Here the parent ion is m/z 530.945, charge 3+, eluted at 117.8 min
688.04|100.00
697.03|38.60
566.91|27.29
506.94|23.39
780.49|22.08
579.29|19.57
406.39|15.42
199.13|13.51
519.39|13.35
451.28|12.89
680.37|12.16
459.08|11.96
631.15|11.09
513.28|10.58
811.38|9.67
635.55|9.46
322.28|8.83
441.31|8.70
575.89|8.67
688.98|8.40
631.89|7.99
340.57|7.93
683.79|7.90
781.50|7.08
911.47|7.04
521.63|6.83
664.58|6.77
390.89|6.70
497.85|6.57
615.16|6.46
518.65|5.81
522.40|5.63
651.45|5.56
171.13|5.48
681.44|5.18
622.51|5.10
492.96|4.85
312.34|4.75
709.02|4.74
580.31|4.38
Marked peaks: 322.28 y2 | 451.28 y3 | 579.29 y4 | 680.37 y5 | 811.38 y6 | 406.39 y6^2+ | 575.89 y9^2+ | 697.03 y11^2+ | 199.13 b2 | 312.34 b3 | 441.31 b4 | 651.45 b6 | 780.49 b7 | 390.89 b7^2+ | 911.47 b8 | 506.94 b9^2+ | 635.55 b11^2+ | 709.02 b12^2+ | 566.91 y9-H2O^2+ | 688.04 y11-H2O^2+ | 497.85 b9-H2O^2+ | 171.13 a2 | 580.31 y4 13C | 681.44 y5 13C | 781.50 b7 13C
Call: VVIEPLEMTQEFR (prob. 99%)
Chemical formula: C71H115N17O22S
Theoretical neutral mass: 1589.8123 Da
Intensity explained: 76%
Cleavages seen: 10 of 12
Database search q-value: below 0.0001
Precursor neutral mass: 1589.813 Da

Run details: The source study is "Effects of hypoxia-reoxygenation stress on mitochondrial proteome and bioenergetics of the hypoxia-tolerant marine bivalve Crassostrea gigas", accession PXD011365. The sample derives from Magallana gigas. Conditions of this sample: material: gill mitochondria; extract: phosphoprotein-enriched mitochondrial proteins. Cleavage enzyme: trypsin. The experiment used CID for fragmentation. Fragment m/z values are accurate only to about 0.5.